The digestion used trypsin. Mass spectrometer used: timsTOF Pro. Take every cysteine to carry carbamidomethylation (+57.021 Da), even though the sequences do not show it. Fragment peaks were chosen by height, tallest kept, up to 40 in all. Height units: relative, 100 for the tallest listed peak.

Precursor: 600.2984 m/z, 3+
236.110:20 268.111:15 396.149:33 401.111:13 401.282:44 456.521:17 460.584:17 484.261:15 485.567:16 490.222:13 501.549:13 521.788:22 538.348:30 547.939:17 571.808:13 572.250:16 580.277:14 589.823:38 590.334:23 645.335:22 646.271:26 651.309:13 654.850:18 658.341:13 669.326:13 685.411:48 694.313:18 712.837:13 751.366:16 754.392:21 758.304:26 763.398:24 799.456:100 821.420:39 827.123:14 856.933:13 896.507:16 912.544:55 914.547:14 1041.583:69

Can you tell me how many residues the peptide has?
Number of residues: 15.

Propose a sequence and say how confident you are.
SADFAEHELNFHLLR
Estimated confidence: secure

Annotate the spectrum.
[(396.149, "int(EHE)"), (401.282, "y(3)"), (538.348, "y(4)"), (589.823, "y(9) 2+"), (645.335, "y(10)-H2O 2+"), (685.411, "y(5)"), (754.392, "y(12)-H2O 2+"), (758.304, "b(7)"), (763.398, "y(12) 2+"), (799.456, "y(6)"), (912.544, "y(7)"), (1041.583, "y(8)")]